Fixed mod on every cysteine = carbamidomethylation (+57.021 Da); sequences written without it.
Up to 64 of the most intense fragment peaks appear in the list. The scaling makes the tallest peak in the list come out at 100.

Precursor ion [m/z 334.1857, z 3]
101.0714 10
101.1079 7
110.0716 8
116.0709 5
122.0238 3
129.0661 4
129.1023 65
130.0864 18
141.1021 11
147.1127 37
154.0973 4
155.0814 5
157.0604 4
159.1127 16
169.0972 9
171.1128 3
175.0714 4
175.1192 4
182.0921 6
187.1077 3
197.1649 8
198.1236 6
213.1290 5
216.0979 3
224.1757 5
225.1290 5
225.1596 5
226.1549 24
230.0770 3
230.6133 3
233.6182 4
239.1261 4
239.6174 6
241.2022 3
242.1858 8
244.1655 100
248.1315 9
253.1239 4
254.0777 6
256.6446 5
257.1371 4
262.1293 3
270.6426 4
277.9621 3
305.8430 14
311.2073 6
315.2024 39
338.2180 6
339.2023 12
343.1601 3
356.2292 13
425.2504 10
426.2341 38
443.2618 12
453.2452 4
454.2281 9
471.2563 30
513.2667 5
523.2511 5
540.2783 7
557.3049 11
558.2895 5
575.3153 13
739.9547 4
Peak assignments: 147.1127 is y1; 244.1655 is y2; 315.2024 is y3; 443.2618 is y4; 242.1858 is b2; 356.2292 is b3; 471.2563 is b4; 558.2895 is b5; 129.1023 is y1-H2O; 130.0864 is y1-NH3; 226.1549 is y2-H2O; 425.2504 is y4-H2O; 426.2341 is y4-NH3; 513.2667 is y5-NH3; 256.6446 is y5-H2O(2+); 257.1371 is y5-NH3(2+); 224.1757 is b2-H2O; 225.1596 is b2-NH3; 338.2180 is b3-H2O; 339.2023 is b3-NH3; 453.2452 is b4-H2O; 454.2281 is b4-NH3; 540.2783 is b5-H2O; 270.6426 is b5-H2O(2+); 101.1079 is a1; 141.1021 is int. AP-CO; 169.0972 is int. AP; 216.0979 is int. SQ; 230.0770 is int. ND; 343.1601 is int. LND; 101.0714 is immonium Q
Top candidate: KLNDSQAPK
Assignment confidence: 99%
Calculated monoisotopic mass: 999.5349 Da
Share of listed intensity explained: 73%
Bond coverage: 7 of 8
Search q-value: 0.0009
Protein: Immunoglobulin G-binding protein A (spa, P38507)
Order not shown by the fragments: K1-L2

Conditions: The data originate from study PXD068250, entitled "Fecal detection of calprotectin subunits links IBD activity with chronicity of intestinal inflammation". The biological material was derived from Homo sapiens. Enzyme used for proteolysis: trypsin. Precursors were fragmented using HCD; instrument: Orbitrap Eclipse.